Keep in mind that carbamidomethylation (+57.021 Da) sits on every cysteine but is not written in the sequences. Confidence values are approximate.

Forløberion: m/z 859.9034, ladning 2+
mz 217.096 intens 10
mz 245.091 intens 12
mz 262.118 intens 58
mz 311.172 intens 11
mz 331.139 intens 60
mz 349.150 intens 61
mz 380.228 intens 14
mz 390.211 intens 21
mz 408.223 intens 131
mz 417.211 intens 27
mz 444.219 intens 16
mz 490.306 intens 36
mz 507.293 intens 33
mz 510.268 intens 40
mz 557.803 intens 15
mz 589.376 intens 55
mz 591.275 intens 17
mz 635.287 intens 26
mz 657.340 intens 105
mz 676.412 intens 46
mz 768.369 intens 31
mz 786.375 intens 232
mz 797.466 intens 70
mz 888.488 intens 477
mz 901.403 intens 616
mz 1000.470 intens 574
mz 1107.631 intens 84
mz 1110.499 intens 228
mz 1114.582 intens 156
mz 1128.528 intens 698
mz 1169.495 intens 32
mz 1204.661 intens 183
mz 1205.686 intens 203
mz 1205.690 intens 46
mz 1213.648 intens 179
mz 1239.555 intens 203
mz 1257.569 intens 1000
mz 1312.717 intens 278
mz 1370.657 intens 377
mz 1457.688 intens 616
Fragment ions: 510.27 is y4 | 657.34 is y5 | 786.38 is y6 | 901.40 is y7 | 1000.47 is y8 | 1128.53 is y9 | 1257.57 is y10 | 1370.66 is y11 | 1457.69 is y12 | 262.12 is b2 | 349.15 is b3 | 591.28 is b5 | 768.37 is y6-18 | 1239.56 is y10-18 | 245.09 is b2-17 | 331.14 is b3-18 | 444.22 is b4-18
Sequences that fit:
1. FNSLEQVDEFTRSF | 0.99
Mods: none
Molecular formula: C77H111N19O26
Precursor mass error: -1.5 ppm
Matched intensity: 67%
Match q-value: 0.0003
Taxon: Physcomitrium patens
Order taken from the database: F1-N2, T11-F14

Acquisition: The sample comes from Physcomitrium patens. Digestion was done with trypsin. MS instrument: LTQ Orbitrap Velos.